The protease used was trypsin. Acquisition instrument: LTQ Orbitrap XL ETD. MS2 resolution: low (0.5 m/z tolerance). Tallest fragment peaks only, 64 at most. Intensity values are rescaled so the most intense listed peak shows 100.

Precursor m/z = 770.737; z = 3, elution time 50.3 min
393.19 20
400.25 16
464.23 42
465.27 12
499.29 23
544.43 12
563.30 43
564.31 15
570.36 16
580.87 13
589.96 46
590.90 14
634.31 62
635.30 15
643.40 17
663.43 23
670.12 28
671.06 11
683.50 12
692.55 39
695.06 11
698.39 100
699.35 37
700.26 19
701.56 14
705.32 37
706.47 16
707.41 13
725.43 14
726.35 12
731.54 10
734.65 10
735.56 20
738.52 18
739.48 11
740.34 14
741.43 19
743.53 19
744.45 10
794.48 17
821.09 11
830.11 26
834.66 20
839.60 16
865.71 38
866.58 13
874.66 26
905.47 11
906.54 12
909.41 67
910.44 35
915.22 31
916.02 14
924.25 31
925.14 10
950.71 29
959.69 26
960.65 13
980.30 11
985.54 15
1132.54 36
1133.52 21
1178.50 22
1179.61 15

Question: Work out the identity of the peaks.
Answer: 393.19 y3 | 464.23 y4 | 465.27 y4+i | 563.30 y5 | 564.31 y5+i | 589.96 y12²⁺ | 634.31 y6 | 635.30 y6+i | 643.40 b6 | 663.43 y13²⁺ | 692.55 b14-H2O²⁺ | 701.56 b14²⁺ | 705.32 y7 | 706.47 y7+i | 740.34 b7 | 794.48 b16-H2O²⁺ | 834.66 y17²⁺ | 874.66 b18²⁺ | 909.41 y9 | 910.44 y9+i | 924.25 b19²⁺ | 959.69 b20²⁺ | 985.54 b10 | 1132.54 b11 | 1133.52 b11+i | 1178.50 y12 | 1179.61 y12+i

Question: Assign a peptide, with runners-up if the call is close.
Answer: VKVQTSPSGTFPTAFGAAVAAM(+15.99)R (0.99)

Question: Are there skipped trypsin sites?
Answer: The sequence shows 1: after K2.

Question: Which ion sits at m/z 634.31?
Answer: The signal at m/z 634.31 corresponds to y6, namely the last 6 residues (AVAAMR), charge 1+.

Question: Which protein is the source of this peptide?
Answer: Mitochondrial carrier protein (TCDM_00031, V5BT68), residues 148 to 170.

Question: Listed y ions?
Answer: y3, y4, y5, y6, y7, y9, y12, y13 and y17.